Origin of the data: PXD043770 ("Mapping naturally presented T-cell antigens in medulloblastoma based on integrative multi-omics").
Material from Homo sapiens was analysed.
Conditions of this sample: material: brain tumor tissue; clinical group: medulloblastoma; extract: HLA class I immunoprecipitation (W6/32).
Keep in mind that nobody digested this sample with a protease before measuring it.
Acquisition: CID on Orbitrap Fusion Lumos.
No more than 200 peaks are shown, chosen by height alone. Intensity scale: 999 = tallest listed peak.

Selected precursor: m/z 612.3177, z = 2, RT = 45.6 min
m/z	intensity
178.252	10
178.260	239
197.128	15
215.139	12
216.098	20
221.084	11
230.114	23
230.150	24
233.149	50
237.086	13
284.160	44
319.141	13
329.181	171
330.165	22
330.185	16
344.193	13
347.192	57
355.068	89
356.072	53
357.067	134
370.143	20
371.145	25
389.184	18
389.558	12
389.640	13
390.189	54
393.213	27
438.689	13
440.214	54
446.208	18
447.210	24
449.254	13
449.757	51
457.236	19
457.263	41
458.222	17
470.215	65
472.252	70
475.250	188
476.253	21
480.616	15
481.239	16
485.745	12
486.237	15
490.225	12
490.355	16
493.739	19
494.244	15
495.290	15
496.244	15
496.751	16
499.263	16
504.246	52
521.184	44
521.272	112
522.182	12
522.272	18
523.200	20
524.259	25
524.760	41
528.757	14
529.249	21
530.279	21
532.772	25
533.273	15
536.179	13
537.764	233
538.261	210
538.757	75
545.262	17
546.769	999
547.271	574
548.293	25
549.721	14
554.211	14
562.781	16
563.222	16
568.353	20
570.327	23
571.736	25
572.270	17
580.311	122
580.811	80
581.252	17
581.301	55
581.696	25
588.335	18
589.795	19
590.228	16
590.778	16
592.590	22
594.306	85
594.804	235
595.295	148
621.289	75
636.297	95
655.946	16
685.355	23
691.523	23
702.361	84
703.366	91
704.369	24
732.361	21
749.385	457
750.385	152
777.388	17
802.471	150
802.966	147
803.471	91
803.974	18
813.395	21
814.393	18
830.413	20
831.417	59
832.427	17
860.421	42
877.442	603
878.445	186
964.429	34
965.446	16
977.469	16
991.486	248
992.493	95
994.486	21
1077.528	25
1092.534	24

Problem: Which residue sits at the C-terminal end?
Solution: L/I (leucine or isoleucine).

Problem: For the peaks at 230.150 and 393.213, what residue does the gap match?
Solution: Here the gap is 163.063, a match for tyrosine (Y) with its residue mass of 163.063.

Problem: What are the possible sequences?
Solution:
1) KTYQDIQNTI, 0.99

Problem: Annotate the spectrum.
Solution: y2 +TI = 233.149 | y3 +N = 347.192 | y4 +Q = 475.250 | y5 +I = 588.335 | y6 +D = 703.366 | y7 +Q = 831.417 | y8 +Y = 994.486 | b2 +KT = 230.150 | b3 +Y = 393.213 | b4 +Q = 521.272 | b5 +D = 636.297 | b6 +I = 749.385 | b7 +Q = 877.442 | b8 +N = 991.486 | b8(2+) = 496.244 | b9 +T = 1092.534 | b9(2+) = 546.769 | y2-H2O = 215.139 | y3-H2O = 329.181 | y3-NH3 = 330.165 | y4-H2O = 457.236 | y4-NH3 = 458.222 | y5-H2O = 570.327 | y6-H2O = 685.355 | y8-NH3 = 977.469 | y9-H2O = 1077.528 | b4-NH3 = 504.246 | b6-NH3 = 732.361 | b7-NH3 = 860.421 | b9-H2O(2+) = 537.764 | NT internal = 216.098 | y3-H2O M+1 = 330.185 | y4 M+1 = 476.253 | b8(2+) M+1 = 496.751 | b4 M+1 = 522.272 | b9-H2O(2+) M+1 = 538.261 | b9(2+) M+1 = 547.271 | y6 M+1 = 704.369 | b6 M+1 = 750.385 | y7 M+1 = 832.427 | b7 M+1 = 878.445 | b8 M+1 = 992.493

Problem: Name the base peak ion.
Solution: Peak at m/z 546.769, assigned b9(2+): the first 9 residues (KTYQDIQNT), charge 2+.

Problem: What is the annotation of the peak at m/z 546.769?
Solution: The ion observed at m/z 546.769 is b9(2+). It represents the first 9 residues (KTYQDIQNT), charge 2+.